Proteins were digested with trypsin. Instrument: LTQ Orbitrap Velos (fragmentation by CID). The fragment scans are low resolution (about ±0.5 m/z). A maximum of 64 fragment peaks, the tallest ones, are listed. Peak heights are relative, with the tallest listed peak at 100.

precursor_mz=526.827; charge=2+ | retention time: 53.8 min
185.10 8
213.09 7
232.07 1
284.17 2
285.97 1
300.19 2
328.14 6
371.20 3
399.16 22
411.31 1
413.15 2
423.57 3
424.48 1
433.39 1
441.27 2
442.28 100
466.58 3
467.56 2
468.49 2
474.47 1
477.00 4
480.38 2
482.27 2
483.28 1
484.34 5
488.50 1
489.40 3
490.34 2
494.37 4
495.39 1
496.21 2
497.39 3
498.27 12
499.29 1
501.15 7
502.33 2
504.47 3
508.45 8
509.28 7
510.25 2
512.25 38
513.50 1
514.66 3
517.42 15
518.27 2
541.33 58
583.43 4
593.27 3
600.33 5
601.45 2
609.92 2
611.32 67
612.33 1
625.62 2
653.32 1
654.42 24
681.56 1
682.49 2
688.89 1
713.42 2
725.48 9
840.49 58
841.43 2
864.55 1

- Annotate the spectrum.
  y4 (442.28), y5 +V (541.33), y6 +L (654.42), y7 +A (725.48), y8 +D (840.49), b2 +VI (213.09), b4 +DA (399.16), b5 +L (512.25), b6 +V (611.32), b5-H2O (494.37), b6-H2O (593.27), a2 (185.10), a4 (371.20), a5 (484.34), a6 (583.43), b5-H2O M+1 (495.39), b6 M+1 (612.33), y8 M+1 (841.43)

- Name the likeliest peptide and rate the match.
  VIDALVPIGR
Posterior probability: 0.99
Other contenders: none in contention